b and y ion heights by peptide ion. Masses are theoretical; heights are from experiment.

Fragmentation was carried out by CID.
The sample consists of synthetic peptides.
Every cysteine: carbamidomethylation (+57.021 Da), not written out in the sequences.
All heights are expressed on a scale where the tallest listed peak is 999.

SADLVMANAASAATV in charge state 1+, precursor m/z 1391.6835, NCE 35
448.240 20 y5
590.314 10 y7
617.296 30 b6
688.333 80 b7
704.357 50 y8
775.394 50 y9
802.376 20 b8
873.413 140 b9
906.435 70 y10
944.451 370 b10
1031.483 160 b11
1102.520 450 b12
1118.587 40 y12
1173.557 999 b13
1274.604 969 b14
1304.651 10 y14

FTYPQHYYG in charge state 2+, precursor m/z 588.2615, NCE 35
239.103 60 y2
249.123 180 b2
270.116 20 y4²⁺
382.672 20 y6²⁺
387.682 20 b6²⁺
402.166 30 y3
412.187 70 b3
464.203 480 y7²⁺
469.214 60 b7²⁺
509.239 40 b4
514.727 210 y8²⁺
539.225 90 y4
550.745 340 b8²⁺
637.298 30 b5
667.283 20 y5
764.336 999 y6
774.357 60 b6
927.400 569 y7
937.420 150 b7
1028.447 60 y8

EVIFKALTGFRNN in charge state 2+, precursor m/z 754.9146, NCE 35
229.118 41 b2
342.202 133 b3
403.205 92 y3
411.217 20 y7²⁺
446.735 10 y8²⁺
480.282 10 b9²⁺
489.271 102 b4
510.783 133 y9²⁺
550.273 153 y4
553.816 10 b10²⁺
584.317 224 y10²⁺
607.295 500 y5
617.366 122 b5
631.866 214 b11²⁺
640.859 449 y11²⁺
688.403 856 b6
690.393 255 y12²⁺
708.342 673 y6
801.487 204 b7
821.426 500 y7
892.464 999 y8
902.535 224 b8
959.556 92 b9
1020.559 306 y9
1106.625 61 b10
1167.627 173 y10
1262.726 51 b11
1280.711 51 y11

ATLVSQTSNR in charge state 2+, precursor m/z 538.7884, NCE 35
173.092 30 b2
286.176 90 b3
289.162 80 y2
303.154 30 y5²⁺
376.194 110 y3
385.245 350 b4
452.746 380 y8²⁺
472.277 110 b5
477.242 330 y4
503.270 60 y9²⁺
600.335 90 b6
605.300 160 y5
692.332 999 y6
701.383 80 b7
788.415 30 b8
791.401 290 y7
902.458 20 b9
904.485 100 y8

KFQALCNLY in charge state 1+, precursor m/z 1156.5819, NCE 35
404.229 20 b3
475.266 40 b4
569.239 20 y4
588.350 220 b5
682.323 20 y5
748.381 200 b6
753.360 20 y6
862.424 190 b7
881.419 30 y7
975.508 999 b8
1028.487 50 y8

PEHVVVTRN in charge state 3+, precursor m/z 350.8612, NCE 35
232.119 90 b4²⁺
245.143 80 y4²⁺
281.653 490 b5²⁺
289.162 30 y2
294.677 90 y5²⁺
331.187 90 b6²⁺
344.211 10 y6²⁺
364.162 220 b3
381.711 10 b7²⁺
390.210 380 y3
412.741 20 y7²⁺
459.761 30 b8²⁺
463.230 470 b4
477.262 40 y8²⁺
489.278 999 y4
562.298 150 b5
588.346 110 y5

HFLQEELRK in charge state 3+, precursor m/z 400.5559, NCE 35
147.113 50 y1
199.613 40 b3²⁺
208.653 120 y3²⁺
273.174 240 y4²⁺
285.135 340 b2
303.214 80 y2
337.695 50 y5²⁺
392.685 50 b6²⁺
416.298 420 y3
449.227 30 b7²⁺
458.267 270 y7²⁺
526.277 280 b4
527.277 460 b8²⁺
531.801 999 y8²⁺
545.341 340 y4
655.320 260 b5
674.383 270 y5
784.362 60 b6
802.442 30 y6

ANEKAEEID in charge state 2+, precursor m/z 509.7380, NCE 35
186.087 40 b2
247.129 150 y2
315.130 50 b3
376.171 70 y3
386.677 100 b7²⁺
417.198 30 y7²⁺
443.225 999 b4
474.219 50 y8²⁺
514.262 10 b5
576.251 40 y5
643.305 150 b6
704.346 70 y6
772.347 889 b7
833.389 120 y7
885.431 300 b8

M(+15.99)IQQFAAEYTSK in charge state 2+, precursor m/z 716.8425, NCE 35
234.145 60 y2
261.127 200 b2
335.193 230 y3
389.185 260 b3
458.724 40 y8²⁺
498.256 639 y4
517.244 260 b4
586.783 140 y10²⁺
627.298 519 y5
664.312 460 b5
698.336 839 y6
735.349 200 b6
769.373 869 y7
806.387 230 b7
916.441 799 y8
935.429 340 b8
1044.500 729 y9
1098.492 290 b9
1172.558 999 y10
1199.540 140 b10
1285.642 40 y11
1286.572 40 b11

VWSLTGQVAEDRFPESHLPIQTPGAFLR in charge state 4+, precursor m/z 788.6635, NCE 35
286.155 63 b2
550.317 63 y10²⁺
606.859 21 y11²⁺
660.383 53 y6
685.009 11 b18³⁺
694.369 11 y18³⁺
718.904 42 y13²⁺
737.383 32 y19³⁺
745.375 32 b13²⁺
755.055 32 b20³⁺
761.062 21 y20³⁺
761.430 42 y7
772.399 11 b7
831.952 42 y15²⁺
836.771 11 y22³⁺
855.778 305 y23³⁺
871.467 21 b8
882.782 11 b24³⁺
889.489 326 y8
905.486 11 y16²⁺
927.156 168 y25³⁺
956.166 999 y26³⁺
983.536 11 y17²⁺
993.178 21 b27³⁺
1002.573 53 y9
1018.193 63 y27³⁺
1027.010 21 b18²⁺
1099.626 63 y10
1246.632 11 b22²⁺

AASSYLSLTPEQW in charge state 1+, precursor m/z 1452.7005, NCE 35
559.251 706 y4
593.293 67 b6
660.299 999 y5
680.325 40 b7
773.383 133 y6
793.409 146 b8
860.415 466 y7
894.457 959 b9
973.499 373 y8
991.509 53 b10
1120.552 27 b11
1136.562 120 y9
1223.594 107 y10
1248.611 519 b12
1310.626 186 y11
1381.663 67 y12

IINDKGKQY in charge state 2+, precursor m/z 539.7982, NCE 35
182.081 110 y1
227.175 270 b2
248.132 10 y4²⁺
292.674 220 b5²⁺
310.140 160 y2
312.179 20 y5²⁺
341.218 80 b3
369.693 10 y6²⁺
385.232 70 b7²⁺
426.714 480 y7²⁺
438.235 60 y3
449.261 809 b8²⁺
456.245 240 b4
483.256 559 y8²⁺
495.256 230 y4
584.340 80 b5
623.351 280 y5
641.362 50 b6
738.378 170 y6
769.457 599 b7
852.421 999 y7
897.515 80 b8
965.505 50 y8

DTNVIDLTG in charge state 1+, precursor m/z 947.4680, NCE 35
430.193 60 b4
518.282 30 y5
543.277 100 b5
658.304 80 b6
731.393 20 y7
771.388 749 b7
832.441 30 y8
872.436 999 b8

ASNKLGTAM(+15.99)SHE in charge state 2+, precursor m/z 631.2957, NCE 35
285.119 78 y2
372.151 78 y3
374.650 59 y7²⁺
401.214 215 b4
431.192 39 y8²⁺
489.240 39 b10²⁺
495.240 176 y9²⁺
514.298 490 b5
519.187 98 y4
552.261 176 y10²⁺
557.769 470 b11²⁺
571.320 137 b6
590.224 666 y5
595.777 196 y11²⁺
672.367 137 b7
691.272 157 y6
743.405 59 b8
748.293 999 y7
861.377 685 y8
890.440 39 b9
977.472 39 b10
989.472 78 y9
1114.531 39 b11